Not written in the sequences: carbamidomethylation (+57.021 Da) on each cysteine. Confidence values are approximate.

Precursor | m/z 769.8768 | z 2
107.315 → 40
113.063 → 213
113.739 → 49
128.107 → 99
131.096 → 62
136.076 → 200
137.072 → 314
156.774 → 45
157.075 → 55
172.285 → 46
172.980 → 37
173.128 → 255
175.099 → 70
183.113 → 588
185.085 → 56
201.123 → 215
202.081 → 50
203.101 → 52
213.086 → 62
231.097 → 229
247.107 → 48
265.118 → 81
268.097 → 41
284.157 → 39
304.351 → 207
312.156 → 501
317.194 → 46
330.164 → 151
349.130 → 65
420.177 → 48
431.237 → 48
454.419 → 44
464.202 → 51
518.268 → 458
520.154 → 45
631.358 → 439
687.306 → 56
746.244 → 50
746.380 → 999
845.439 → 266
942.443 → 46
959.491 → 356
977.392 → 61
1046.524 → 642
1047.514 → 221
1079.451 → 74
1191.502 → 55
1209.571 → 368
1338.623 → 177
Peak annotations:
317.194	y3 +AGR[+14.0157]
431.237	y4 +N
518.268	y5 +S
631.358	y6 +I
746.380	y7 +D
845.439	y8 +V
959.491	y9 +N
1046.524	y10 +S
1209.571	y11 +Y
1338.623	y12 +E
201.123	b2 +VT
330.164	b3 +E
183.113	b2-H2O
312.156	b3-H2O
173.128	a2
202.081	SN internal
203.101	TE-CO internal
213.086	TE-H2O internal
231.097	TE internal
136.076	immonium Y
Leading candidate: VTEYSNVDISNAGR[+14.0157] (85%) or anything else (15%)
Modified residues: methylation on R14; Theoretical neutral mass: 1537.7372 Da; Precursor error: +1.2 ppm; Intensity explained: 72%; Bond coverage: 10 of 13; Measured neutral mass: 1537.739 Da

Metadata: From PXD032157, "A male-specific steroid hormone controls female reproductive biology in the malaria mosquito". The sample was sourced from Anopheles gambiae str. PEST. Experimental condition: material: female atrium (lower reproductive tract); treatment: mated to unlabelled male; time: 24 hours post-mating; extract: pellet (insoluble fraction). Protein digestion was performed with trypsin. Tandem mass spectra were obtained on Q Exactive HF by means of HCD fragmentation.